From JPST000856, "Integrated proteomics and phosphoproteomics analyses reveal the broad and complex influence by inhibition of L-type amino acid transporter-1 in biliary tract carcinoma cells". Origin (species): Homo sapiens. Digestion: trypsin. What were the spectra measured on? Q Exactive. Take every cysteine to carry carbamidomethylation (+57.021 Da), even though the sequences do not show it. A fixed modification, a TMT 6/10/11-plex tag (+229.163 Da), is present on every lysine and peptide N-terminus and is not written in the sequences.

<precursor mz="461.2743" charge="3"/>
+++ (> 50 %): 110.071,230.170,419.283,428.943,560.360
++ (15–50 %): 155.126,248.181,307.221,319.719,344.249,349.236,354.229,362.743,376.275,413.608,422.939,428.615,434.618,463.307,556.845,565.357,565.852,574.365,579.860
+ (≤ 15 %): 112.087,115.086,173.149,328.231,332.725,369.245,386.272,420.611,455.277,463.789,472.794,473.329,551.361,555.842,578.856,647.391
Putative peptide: RLRS[+79.9663]PSK
How sure: near certain, 98%
Runners-up: none in contention
Chemical formula: C51[13C]8H107N16[15N]2O17P; Monoisotopic mass: 1380.8008 Da; Error: +0.2 ppm; Matched intensity: 31%; Precursor neutral mass: 1380.801 Da; Residues whose order the peaks leave open: L2-R3
Annotation:
mz,ion
112.087,immonium R-NH3
230.170,intact tag
319.719,b3-NH3(2+)
328.231,b3(2+)
362.743,b4-H3PO4(2+)
376.275,y1
386.272,b1
428.615,prec-H3PO4(3+)
463.307,y2
560.360,y3